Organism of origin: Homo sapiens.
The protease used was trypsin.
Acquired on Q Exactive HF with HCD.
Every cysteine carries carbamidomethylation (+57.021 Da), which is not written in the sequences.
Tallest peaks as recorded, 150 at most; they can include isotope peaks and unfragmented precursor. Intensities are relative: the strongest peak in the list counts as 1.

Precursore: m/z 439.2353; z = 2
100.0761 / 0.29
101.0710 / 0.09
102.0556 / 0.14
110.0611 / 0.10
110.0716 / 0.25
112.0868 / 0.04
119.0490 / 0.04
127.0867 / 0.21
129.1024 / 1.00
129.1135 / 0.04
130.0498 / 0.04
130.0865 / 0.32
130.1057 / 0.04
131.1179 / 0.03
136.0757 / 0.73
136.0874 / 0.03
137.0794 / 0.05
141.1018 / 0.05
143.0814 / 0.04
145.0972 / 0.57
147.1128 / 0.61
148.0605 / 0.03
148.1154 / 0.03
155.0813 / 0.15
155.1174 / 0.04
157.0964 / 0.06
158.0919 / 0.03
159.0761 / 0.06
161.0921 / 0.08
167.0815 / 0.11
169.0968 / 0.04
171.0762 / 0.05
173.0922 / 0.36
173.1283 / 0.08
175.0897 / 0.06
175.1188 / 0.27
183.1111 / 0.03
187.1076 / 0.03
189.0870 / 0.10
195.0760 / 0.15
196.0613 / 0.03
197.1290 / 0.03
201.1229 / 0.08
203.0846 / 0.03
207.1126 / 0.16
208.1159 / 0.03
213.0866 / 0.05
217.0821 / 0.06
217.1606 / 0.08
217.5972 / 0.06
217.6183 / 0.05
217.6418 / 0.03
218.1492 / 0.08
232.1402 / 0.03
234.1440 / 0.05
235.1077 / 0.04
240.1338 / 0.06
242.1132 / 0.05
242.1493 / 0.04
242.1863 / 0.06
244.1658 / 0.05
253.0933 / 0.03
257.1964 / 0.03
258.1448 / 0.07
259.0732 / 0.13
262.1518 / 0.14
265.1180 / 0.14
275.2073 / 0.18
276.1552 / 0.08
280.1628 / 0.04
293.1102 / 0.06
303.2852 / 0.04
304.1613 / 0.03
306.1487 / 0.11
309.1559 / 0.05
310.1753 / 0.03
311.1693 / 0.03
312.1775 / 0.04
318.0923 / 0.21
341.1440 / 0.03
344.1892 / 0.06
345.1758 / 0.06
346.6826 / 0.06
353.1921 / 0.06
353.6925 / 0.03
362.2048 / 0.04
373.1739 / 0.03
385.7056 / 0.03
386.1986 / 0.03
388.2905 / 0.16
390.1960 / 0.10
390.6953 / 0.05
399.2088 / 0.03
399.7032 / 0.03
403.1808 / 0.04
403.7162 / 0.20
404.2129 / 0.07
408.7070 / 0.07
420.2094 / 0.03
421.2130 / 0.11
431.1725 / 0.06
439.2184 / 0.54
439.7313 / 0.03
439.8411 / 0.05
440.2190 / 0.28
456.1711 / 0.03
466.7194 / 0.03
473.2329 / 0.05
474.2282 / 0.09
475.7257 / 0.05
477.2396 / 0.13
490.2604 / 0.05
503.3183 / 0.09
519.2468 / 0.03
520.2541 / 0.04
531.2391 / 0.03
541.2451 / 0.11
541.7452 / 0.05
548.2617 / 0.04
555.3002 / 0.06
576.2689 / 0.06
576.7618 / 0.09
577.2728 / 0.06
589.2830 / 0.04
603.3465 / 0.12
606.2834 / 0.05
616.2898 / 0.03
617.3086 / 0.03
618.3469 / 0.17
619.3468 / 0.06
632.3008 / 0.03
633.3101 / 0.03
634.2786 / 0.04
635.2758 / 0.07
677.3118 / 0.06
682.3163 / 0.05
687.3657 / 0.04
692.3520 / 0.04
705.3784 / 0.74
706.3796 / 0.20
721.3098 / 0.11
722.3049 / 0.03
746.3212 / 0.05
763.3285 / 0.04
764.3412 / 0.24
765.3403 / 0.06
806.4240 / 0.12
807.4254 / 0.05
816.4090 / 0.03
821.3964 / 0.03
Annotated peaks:
* 147.1128 = y1
* 275.2073 = y2
* 388.2905 = y3
* 503.3183 = y4
* 618.3469 = y5
* 705.3784 = y6
* 353.1921 = y6(2+)
* 806.4240 = y7
* 403.7162 = y7(2+)
* 173.0922 = b2
* 129.1024 = y1-18
* 130.0865 = y1-17
* 257.1964 = y2-18
* 687.3657 = y6-18
* 344.1892 = y6-18(2+)
* 155.0813 = b2-18
* 242.1132 = b3-18
* 145.0972 = a2
* 318.0923 = int(SDD)
* 148.1154 = y1 iso1
* 353.6925 = y6(2+) iso1
* 619.3468 = y5 iso1
* 706.3796 = y6 iso1
* 807.4254 = y7 iso1
Plausible peptides:
- ATSDDIKK, 0.99
Mods: none; Calculated monoisotopic mass: 876.4553 Da; Precursor error: +0.9 ppm; Intensity explained: 37%; Bond coverage: 7 of 7; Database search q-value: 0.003; Source protein: DnaJ homolog subfamily C member 5 (DNAJC5, Q9H3Z4); Taxon: Homo sapiens; Observed mass: 876.456 Da; Specificity: one end was not made by the enzyme